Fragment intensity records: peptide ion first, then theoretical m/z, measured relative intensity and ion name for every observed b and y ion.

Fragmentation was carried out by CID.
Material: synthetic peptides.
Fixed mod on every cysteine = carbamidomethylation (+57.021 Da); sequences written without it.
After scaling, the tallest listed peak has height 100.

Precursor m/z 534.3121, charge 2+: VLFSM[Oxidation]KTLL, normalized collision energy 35
213.160(18.0) = b2
311.186(2.0) = y5 2+
346.234(1.0) = y3
354.702(1.0) = y6 2+
360.228(5.0) = b3
361.699(2.0) = b6 2+
412.223(1.0) = b7 2+
428.236(28.0) = y7 2+
447.260(4.0) = b4
468.765(5.0) = b8 2+
474.329(100.0) = y4
484.778(15.0) = y8 2+
594.296(5.0) = b5
621.364(5.0) = y5
708.396(18.0) = y6
722.391(4.0) = b6
823.438(2.0) = b7
855.464(59.0) = y7
936.522(2.0) = b8
968.549(2.0) = y8

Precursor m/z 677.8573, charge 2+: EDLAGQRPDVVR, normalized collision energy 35
373.256(27.0) = y3
463.762(2.0) = y8 2+
499.281(2.0) = y9 2+
555.823(100.0) = y10 2+
585.336(10.0) = y5
613.336(14.0) = y11 2+
614.278(3.0) = b6
770.379(5.0) = b7
867.432(1.0) = b8
982.459(27.0) = b9
1081.527(2.0) = b10
1180.596(7.0) = b11

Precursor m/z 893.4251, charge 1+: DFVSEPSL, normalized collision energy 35
263.103(2.0) = b2
316.187(29.0) = y3
362.171(9.0) = b3
445.229(7.0) = y4
449.203(2.0) = b4
532.261(17.0) = y5
578.246(66.0) = b5
631.330(11.0) = y6
675.298(8.0) = b6
762.330(100.0) = b7
778.398(9.0) = y7

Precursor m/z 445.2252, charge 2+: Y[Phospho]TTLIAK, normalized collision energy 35
147.113(13.0) = y1
218.150(91.0) = y2
273.186(2.0) = y5 2+
323.710(2.0) = y6 2+
331.234(80.0) = y3
345.085(42.0) = b2
545.366(92.0) = y5
559.216(29.0) = b4
646.413(17.0) = y6
672.300(100.0) = b5
743.338(28.0) = b6